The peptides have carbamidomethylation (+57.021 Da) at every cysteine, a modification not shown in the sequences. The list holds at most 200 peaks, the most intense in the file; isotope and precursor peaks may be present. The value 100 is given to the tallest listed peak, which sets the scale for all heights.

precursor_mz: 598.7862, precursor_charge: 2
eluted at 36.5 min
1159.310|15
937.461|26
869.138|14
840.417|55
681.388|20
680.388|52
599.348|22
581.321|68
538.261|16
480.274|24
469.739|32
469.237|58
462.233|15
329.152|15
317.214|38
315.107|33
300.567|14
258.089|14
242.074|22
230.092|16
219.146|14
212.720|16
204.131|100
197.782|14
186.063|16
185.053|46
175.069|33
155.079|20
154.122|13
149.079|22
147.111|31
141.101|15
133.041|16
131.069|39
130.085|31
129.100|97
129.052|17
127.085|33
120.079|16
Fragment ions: 127.085 (int(GP-CO)), 129.100 (y1-H2O), 130.085 (y1-NH3), 133.041 (Imm-C(cam)), 147.111 (y1), 155.079 (int(GP)), 175.069 (a2), 185.053 (b2-H2O), 204.131 (y2), 230.092 (int(PC-CO)), 242.074 (b3-H2O), 258.089 (int(PC)), 315.107 (int(GPC)), 317.214 (y3), 469.237 (y8(2+)), 469.739 (y8(2+) 13C), 480.274 (y4), 581.321 (y5), 680.388 (y6), 681.388 (y6 13C), 840.417 (y7), 937.461 (y8)
Proposed peptide: DSGPCVTYIGK (prob. 99%)
Elemental formula: C51H81N13O18S; Calculated monoisotopic mass: 1195.5543 Da; Precursor mass error: +2.9 ppm; Matched intensity: 75%; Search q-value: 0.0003; Protein match: 6-phosphogluconate dehydrogenase, decarboxylating 2 (PGD2, Q9FWA3); Precursor neutral mass: 1195.558 Da

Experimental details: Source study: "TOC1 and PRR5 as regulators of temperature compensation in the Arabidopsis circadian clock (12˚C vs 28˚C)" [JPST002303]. Derived from Arabidopsis thaliana. Protease for the digest: trypsin. MS instrument: Orbitrap Exploris 480 | fragmentation: HCD.